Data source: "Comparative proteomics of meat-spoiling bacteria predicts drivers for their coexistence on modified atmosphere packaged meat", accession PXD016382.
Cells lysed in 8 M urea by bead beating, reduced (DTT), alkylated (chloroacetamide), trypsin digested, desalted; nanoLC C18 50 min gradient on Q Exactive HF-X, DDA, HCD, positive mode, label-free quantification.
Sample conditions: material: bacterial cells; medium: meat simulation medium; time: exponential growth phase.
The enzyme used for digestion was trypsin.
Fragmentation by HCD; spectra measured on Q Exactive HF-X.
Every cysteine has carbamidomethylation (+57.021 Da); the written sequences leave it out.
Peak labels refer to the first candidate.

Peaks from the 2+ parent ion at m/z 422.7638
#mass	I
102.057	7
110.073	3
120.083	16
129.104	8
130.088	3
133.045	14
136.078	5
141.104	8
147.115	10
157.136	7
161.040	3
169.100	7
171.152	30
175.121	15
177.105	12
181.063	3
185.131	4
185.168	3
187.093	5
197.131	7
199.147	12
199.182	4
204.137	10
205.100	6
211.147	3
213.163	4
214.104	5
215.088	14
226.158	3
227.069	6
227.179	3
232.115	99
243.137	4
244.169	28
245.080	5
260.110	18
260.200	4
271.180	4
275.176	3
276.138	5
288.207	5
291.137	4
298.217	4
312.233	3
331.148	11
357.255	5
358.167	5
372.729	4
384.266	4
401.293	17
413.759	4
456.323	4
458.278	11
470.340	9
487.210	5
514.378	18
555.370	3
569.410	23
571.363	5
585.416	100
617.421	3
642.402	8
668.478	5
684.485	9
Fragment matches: 175.121 = y(1) +R, 288.207 = y(2) +L, 401.293 = y(3) +L, 514.378 = y(4) +I, 585.416 = y(5) +A, 684.485 = y(6) +V, 260.110 = b(2) +CV, 331.148 = b(3) +A, 271.180 = y(2)-NH3, 384.266 = y(3)-NH3, 133.045 = a(1), 232.115 = a(2), 413.759 = precursor-H2O^2, 157.136 = AI-CO internal, 185.131 = AI internal, 199.182 = IL-CO internal, 227.179 = IL internal, 298.217 = AIL internal
Putative peptide: CVAILLR
ID confidence: very high, 99%
Molecular formula: C37H69N11O9S
Monoisotopic mass: 843.5000 Da
Backbone bonds with an ion: 6 of 6
From protein: DNA polymerase I (polA, A0A1D2LXK9)
Protein positions: 379-385
Taxon: Brochothrix thermosphacta
Neutral mass: 843.513 Da
Residues whose order the peaks leave open: none